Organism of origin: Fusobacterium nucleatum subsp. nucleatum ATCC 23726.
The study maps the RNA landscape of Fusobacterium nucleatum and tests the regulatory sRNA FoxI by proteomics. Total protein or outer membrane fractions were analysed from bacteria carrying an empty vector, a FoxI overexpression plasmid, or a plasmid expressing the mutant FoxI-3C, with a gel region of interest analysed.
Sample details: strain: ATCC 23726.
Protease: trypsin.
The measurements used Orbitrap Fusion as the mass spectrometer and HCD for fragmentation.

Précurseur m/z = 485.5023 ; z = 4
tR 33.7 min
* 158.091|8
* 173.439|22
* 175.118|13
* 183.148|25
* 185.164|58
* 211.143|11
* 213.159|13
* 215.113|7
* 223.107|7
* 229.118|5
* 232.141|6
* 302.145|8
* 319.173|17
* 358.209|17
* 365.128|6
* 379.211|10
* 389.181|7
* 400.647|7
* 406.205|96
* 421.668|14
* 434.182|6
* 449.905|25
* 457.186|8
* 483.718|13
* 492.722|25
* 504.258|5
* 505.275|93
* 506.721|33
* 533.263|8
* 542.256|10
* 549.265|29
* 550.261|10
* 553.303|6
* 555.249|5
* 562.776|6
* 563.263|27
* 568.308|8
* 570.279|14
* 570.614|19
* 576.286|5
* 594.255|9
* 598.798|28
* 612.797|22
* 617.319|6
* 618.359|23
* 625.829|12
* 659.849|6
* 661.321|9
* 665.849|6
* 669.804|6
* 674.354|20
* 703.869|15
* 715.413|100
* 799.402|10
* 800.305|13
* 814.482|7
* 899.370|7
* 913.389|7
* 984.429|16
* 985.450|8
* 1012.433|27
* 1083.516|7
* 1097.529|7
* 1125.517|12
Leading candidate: LVESYPDVAIVPIVSSGR with a calcium ion in place of two protons (+37.947 Da); the site is not settled
Certainty: strong
From protein: Oxidoreductase, 2-nitropropane dioxygenase family protein (HMPREF0397_0307, D5RAS2)
Peak annotations:
m/z 158.09: y(1)-NH3
m/z 175.12: y(1)
m/z 183.15: internal-PI-CO
m/z 185.16: a(2)
m/z 211.14: internal-PI
m/z 213.16: b(2)
m/z 215.11: y(2)-NH3
m/z 229.12: internal-VE
m/z 232.14: y(2)
m/z 302.15: y(3)-NH3
m/z 319.17: y(3)
m/z 358.21: y(7)^2
m/z 389.18: y(4)-NH3
m/z 406.21: y(4)
m/z 505.28: y(5)
m/z 617.32: y(12)-NH3^2
m/z 618.36: y(6)
m/z 625.83: y(12)^2
m/z 674.35: y(13)^2
m/z 715.41: y(7)
m/z 799.40: y(15)^2
m/z 814.48: y(8)
m/z 1012.43: b(9)
m/z 1097.53: a(10)
m/z 1125.52: b(10)